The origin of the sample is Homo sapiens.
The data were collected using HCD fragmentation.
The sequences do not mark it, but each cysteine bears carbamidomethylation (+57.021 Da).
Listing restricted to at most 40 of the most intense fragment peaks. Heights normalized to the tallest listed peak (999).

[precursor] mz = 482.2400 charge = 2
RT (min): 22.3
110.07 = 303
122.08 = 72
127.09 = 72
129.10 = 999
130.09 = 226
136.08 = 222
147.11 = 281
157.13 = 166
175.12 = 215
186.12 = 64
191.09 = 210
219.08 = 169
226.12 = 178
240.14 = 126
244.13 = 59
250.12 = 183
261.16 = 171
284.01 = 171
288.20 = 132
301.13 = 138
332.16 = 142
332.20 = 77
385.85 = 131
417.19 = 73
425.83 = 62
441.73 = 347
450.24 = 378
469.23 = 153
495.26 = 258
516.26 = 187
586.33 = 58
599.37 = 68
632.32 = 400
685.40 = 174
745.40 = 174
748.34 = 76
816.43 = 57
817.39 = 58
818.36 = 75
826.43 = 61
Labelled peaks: 147.11 (y1+ +K), 261.16 (y2+ +N), 332.20 (y3+ +A), 495.26 (y4+ +Y), 632.32 (y5+ +H), 745.40 (y6+ +L), 816.43 (y7+ +A), 219.08 (b2+ +M(ox)A), 332.16 (b3+ +L), 469.23 (b4+ +H), 129.10 (y1-H2O+), 130.09 (y1-NH3+), 244.13 (y2-NH3+), 191.09 (a2+), 450.24 (p-CH4SO++), 301.13 (internal HY), 110.07 (imm(H)), 136.08 (imm(Y))
Peptide: M(ox)ALHYANK
Confidence in the match: very high
Monoisotopic mass: 962.4644 Da | Precursor mass error: +1.1 ppm | Share of listed intensity explained: 62% | Bond coverage: 7 of 7 | From protein: T-complex protein 1 subunit theta (CCT8, P50990) | Residues: 300-307 | Measured neutral mass: 962.465 Da | Order taken from the database: none